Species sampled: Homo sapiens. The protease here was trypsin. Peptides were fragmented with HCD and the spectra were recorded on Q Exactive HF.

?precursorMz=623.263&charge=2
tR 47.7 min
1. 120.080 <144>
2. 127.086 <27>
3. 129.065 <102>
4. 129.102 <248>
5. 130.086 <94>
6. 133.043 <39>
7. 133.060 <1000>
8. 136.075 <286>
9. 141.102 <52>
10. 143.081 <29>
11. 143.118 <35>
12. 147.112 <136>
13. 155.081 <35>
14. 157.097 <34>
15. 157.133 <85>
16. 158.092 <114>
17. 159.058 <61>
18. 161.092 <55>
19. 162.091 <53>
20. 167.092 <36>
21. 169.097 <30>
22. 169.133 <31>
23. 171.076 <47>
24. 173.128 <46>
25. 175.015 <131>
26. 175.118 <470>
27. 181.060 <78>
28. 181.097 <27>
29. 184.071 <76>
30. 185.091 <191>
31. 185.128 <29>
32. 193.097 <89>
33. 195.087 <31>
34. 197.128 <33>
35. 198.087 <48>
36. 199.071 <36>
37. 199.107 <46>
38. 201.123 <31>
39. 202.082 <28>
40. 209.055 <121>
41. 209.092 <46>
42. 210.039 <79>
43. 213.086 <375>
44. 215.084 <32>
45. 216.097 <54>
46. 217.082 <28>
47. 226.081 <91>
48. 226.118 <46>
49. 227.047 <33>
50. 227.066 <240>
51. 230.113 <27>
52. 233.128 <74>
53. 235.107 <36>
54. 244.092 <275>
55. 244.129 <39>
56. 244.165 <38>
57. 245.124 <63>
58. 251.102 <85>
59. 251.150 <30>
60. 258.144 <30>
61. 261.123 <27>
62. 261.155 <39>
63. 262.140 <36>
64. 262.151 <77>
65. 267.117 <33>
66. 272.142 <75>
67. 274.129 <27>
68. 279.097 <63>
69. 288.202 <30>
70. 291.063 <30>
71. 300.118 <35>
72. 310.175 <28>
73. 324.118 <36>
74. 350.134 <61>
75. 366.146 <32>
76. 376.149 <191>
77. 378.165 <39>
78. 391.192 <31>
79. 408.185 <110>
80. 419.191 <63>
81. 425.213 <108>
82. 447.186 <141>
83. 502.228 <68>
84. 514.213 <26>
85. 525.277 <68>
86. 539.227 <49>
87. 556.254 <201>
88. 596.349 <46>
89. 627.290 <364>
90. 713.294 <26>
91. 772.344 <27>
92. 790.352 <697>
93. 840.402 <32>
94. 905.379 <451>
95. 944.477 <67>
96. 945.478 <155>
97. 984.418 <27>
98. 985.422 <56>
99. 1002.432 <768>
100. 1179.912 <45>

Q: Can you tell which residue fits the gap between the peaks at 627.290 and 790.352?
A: The difference is 163.062, which corresponds to tyrosine (Y), residue mass 163.063.

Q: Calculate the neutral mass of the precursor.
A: 1244.511 Da, from (m/z − 1.00728) × 2.

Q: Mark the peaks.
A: y1 175.118 | y2 262.151 | y3 425.213 | y4 556.254 | y5 627.290 | y6 790.352 | y7 905.379 | y8 1002.432 | b2 244.092 | y1-NH3 158.092 | y2-NH3 245.124 | y3-NH3 408.185 | y4-NH3 539.227 | y6-H2O 772.344 | y8-H2O 984.418 | b2-H2O 226.081 | b2-NH3 227.066 | b3-NH3 324.118 | a2 216.097 | internal-PD-CO 185.091 | internal-PD 213.086 | internal-QP 226.118 | internal-YA 235.107 | internal-YS 251.102 | internal-DY 279.097 | internal-DYA 350.134 | internal-YAM 366.146 | internal-PDY 376.149 | internal-PDYA 447.186 | Y immonium 136.075

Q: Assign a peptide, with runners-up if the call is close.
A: DQPDYAMYSR
ID confidence: 99%
Other contenders: none